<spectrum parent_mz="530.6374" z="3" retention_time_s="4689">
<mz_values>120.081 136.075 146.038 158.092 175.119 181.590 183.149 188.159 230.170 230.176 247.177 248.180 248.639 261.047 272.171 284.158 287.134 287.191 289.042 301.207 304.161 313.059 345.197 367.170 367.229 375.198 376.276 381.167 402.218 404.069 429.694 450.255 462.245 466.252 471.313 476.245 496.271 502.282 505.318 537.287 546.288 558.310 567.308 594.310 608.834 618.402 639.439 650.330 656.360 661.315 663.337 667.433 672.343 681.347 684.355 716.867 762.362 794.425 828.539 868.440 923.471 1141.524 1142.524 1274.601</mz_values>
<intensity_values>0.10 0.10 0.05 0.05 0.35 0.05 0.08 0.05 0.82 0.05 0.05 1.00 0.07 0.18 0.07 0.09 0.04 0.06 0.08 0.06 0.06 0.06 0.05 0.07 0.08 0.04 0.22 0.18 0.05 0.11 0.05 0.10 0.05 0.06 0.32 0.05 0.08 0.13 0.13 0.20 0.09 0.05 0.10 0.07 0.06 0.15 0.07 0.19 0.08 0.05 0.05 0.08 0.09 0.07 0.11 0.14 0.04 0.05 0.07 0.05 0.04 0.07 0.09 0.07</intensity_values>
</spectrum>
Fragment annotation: y1 +R = 175.119, y2 +P = 272.171, y4 +GH = 466.252, y5 +Q = 594.310, y7 +SL = 794.425, y8 +E = 923.471, b1 +(tmt)-A = 301.207, b3 +LG = 471.313, b5 +PV = 667.433, y1-NH3 = 158.092, a5 = 639.439, cleaved tag = 230.170
Top candidate: (tmt)-ALGPVESLQGHPR
Conf.: near certain, 99%
Formula: C67[13C]4H117N20[15N]O20 | Monoisotopic mass: 1588.8888 Da | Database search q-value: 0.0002 | Measured neutral mass: 1588.890 Da | Stretches of unproven order: L2-G3, P4-V5, S7-L8, G10-H11
Probably co-isolated: (tmt)-HEAM(ox)ITDLEER [z=3] - y2 = 304.161, b2 = 496.271, y4 = 546.288, b3 = 567.308, y5 = 661.315, y6 = 762.362

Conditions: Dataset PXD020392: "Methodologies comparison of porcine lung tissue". The sample was obtained from Sus scrofa domesticus. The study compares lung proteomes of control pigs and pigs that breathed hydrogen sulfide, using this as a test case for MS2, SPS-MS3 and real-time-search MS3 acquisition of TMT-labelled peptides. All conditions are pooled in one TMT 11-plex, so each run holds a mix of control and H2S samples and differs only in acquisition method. The sample: material: lung tissue; tmt mix: control and hydrogen sulfide inhalation lung samples; fraction: fraction 4. Cleaved with trypsin. The spectra come from Orbitrap Fusion Lumos, and fragmentation was by HCD.